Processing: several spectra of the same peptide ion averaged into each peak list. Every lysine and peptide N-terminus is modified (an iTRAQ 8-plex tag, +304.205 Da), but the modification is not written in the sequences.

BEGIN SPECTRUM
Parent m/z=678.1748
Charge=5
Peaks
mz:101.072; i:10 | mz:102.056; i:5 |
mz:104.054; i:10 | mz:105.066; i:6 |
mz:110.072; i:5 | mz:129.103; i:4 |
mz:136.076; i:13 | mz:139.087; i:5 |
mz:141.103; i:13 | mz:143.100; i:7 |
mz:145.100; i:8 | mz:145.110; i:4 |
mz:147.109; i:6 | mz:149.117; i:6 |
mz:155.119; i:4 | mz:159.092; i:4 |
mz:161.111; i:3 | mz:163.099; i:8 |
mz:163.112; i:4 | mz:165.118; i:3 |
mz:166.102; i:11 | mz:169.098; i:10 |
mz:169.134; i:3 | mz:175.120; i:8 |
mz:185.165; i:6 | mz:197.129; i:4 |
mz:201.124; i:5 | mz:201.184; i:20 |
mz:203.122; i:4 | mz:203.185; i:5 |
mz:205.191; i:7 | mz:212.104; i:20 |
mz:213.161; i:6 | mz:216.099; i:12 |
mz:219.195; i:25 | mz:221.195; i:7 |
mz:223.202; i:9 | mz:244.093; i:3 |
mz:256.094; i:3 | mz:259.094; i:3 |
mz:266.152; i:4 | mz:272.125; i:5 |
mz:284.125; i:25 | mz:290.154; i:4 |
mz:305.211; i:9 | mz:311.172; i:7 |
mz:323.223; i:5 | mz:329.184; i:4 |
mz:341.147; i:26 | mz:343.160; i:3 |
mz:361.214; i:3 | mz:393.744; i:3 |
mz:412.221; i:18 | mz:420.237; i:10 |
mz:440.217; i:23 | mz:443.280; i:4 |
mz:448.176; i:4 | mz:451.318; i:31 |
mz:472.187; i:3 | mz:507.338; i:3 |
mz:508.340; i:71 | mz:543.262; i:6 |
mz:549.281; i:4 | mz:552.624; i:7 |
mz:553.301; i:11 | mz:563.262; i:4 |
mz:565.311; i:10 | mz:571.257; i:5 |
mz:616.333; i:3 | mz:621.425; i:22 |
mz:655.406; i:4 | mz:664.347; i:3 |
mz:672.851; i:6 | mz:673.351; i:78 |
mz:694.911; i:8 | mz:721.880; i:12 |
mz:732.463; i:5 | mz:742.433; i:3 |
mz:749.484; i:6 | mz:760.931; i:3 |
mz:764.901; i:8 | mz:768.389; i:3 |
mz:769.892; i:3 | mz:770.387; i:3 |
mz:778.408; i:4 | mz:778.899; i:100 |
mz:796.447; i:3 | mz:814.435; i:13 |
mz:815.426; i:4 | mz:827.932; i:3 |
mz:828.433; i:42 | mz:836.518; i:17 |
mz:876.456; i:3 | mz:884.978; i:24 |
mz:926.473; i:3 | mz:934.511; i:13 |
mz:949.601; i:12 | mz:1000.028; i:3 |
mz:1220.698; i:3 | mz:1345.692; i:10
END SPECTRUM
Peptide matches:
- DEVRPIDTDPNVLVMPADGVISQLGK (99%)
Molecular formula: C134[13C]14H248N38[15N]2O47S; Calculated mass: 3385.8377 Da; Bonds covered: 16 of 25; Protein: Phosphatidylserine decarboxylase proenzyme (psd, P0A8K1); Position in protein: 73-98; Order not fixed by the main ion series: V3-D7, T8-D9, P16-V20
Ion assignments: 451.318 -> y1 | 508.340 -> y2 | 621.425 -> y3 | 749.484 -> y4 | 836.518 -> y5 | 949.601 -> y6 | 694.911 -> y11^2 | 420.237 -> b1 | 549.281 -> b2 | 565.311 -> b7^2 | 1345.692 -> b9 | 673.351 -> b9^2 | 721.880 -> b10^2 | 778.899 -> b11^2 | 828.433 -> b12^2 | 884.978 -> b13^2 | 934.511 -> b14^2 | 1000.028 -> b15^2 | 732.463 -> y4-17 | 664.347 -> b9-18^2 | 769.892 -> b11-18^2 | 770.387 -> b11-17^2 | 876.456 -> b13-17^2 | 141.103 -> int(PA-28) | 169.098 -> int(PA) | 185.165 -> int(VL-28) | 201.124 -> int(IS) | 212.104 -> int(PN) | 213.161 -> int(VL) | 216.099 -> int(SQ) | 244.093 -> int(ADG) | 272.125 -> int(DGV) | 284.125 -> int(PAD) | 311.172 -> int(PNV) | 329.184 -> int(ISQ) | 341.147 -> int(PADG) | 343.160 -> int(ADGV) | 440.217 -> int(PADGV) | 553.301 -> int(PADGVI) | 101.072 -> Imm-Q | 102.056 -> Imm-E | 104.054 -> Imm-M | 305.211 -> cleaved tag

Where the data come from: In terms of species, the sample is from Escherichia coli. Fragmented using HCD.